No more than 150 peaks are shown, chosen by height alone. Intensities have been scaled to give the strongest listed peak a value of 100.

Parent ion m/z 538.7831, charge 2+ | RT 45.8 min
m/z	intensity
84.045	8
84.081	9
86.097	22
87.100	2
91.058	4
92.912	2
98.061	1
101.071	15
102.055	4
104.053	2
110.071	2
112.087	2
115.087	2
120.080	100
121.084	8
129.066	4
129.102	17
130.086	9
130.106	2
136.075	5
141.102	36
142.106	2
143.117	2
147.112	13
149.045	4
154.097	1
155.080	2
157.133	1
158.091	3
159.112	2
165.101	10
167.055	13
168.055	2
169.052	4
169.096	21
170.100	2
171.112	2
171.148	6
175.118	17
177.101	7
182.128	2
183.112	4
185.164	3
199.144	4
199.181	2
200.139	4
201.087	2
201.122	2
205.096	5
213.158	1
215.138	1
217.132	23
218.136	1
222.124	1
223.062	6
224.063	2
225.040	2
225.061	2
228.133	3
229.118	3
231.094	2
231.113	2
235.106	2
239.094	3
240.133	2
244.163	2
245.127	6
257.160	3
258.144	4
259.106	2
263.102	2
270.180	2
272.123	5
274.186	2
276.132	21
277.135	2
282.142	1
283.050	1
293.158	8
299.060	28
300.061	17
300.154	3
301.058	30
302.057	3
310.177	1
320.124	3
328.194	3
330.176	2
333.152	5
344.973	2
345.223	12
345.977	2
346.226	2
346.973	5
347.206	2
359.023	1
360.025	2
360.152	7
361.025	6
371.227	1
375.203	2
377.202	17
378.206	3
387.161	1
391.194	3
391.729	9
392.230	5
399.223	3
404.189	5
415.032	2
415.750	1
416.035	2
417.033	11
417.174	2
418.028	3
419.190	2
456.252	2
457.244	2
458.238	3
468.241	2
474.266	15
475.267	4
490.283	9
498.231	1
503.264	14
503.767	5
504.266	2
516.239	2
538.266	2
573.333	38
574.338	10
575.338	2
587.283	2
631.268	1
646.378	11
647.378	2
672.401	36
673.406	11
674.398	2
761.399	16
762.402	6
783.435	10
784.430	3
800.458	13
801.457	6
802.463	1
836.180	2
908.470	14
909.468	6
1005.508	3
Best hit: APFDGVITEK
Assignment confidence: confident
Mods: none
Formula: C49H77N11O16
Calculated monoisotopic mass: 1075.5550 Da
Precursor error: -3.1 ppm
Share of listed intensity explained: 40%
Bond coverage: 7 of 9
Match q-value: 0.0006
Species: Nitrospira moscoviensis
Peaks accounted for: 147.112 is y1 | 377.202 is y3 | 490.283 is y4 | 646.378 is y6 | 761.399 is y7 | 908.470 is y8 | 503.264 is y9²⁺ | 169.096 is b2 | 587.283 is b6 | 129.102 is y1-H2O | 130.086 is y1-NH3 | 258.144 is y2-H2O | 141.102 is a2 | 270.180 is internal GVI | 272.123 is internal DGV | 320.124 is internal FDG | 360.152 is internal PFD | 371.227 is internal GVIT | 417.174 is internal PFDG | 419.190 is internal FDGV | 516.239 is internal PFDGV | 84.045 is imm E-H2O | 84.081 is imm K-NH3 | 86.097 is imm L/I | 102.055 is imm E | 120.080 is imm F | 87.100 is imm L/I isotope | 121.084 is imm F isotope | 130.106 is y1-H2O isotope | 142.106 is a2 isotope | 170.100 is b2 isotope | 378.206 is y3 isotope | 503.767 is y9²⁺ isotope | 504.266 is y9²⁺ 2nd isotope | 647.378 is y6 isotope | 762.402 is y7 isotope | 909.468 is y8 isotope
Probable second peptide in the scan: AGFQVVEAVR, charge 2, m/z 538.30; its peaks: 129.066 is b2 | 175.118 is y1 | 274.186 is y2 | 276.132 is b3 | 345.223 is y3 | 404.189 is b4 | 474.266 is y4 | 573.333 is y5 | 672.401 is y6 | 800.458 is y7

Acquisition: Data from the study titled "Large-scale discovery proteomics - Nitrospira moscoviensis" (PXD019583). Source organism: Nitrospira moscoviensis. The sample: run type: fraction series; strain: M-1; genome: NZ_CP011801.1; material: cells; medium: NOB mineral salts medium with nitrite; setting: membrane bioreactor, steady state; extract: soluble protein fraction, high pH reversed-phase fractionated; fraction: high pH fraction 3. The sample was digested using trypsin. Instrument of acquisition: Q Exactive.